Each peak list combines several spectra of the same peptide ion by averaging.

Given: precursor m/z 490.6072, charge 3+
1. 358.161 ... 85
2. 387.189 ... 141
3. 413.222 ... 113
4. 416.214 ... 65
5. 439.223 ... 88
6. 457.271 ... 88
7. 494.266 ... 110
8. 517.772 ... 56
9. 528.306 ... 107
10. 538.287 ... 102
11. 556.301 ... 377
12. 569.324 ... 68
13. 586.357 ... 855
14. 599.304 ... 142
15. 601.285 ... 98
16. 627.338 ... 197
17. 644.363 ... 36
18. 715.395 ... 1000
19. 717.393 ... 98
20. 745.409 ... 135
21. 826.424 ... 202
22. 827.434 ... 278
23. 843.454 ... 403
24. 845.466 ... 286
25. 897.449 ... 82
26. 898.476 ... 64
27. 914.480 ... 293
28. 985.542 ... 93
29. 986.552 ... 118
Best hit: VVGTGAAAQEGQLIR
Reliability: highly likely, 90%
Theoretical neutral mass: 1468.7998 Da
Matched intensity: 70%
Residues the ladder does not order: V1-A6, G11-R15
Labelled peaks: 715.395 y(6) | 586.357 y(5) | 843.454 y(7) | 556.301 b(7) | 914.480 y(8) | 826.424 y(7)-NH3 | 627.338 b(8) | 599.304 y(12)-NH3(2+) | 413.222 y(7)-H2O(2+) | 528.306 a(7) | 538.287 b(7)-H2O | 985.542 y(9) | 897.449 y(8)-NH3 | 569.324 y(5)-NH3

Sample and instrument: In terms of species, the sample is from Zea mays. Fragmentation by CID.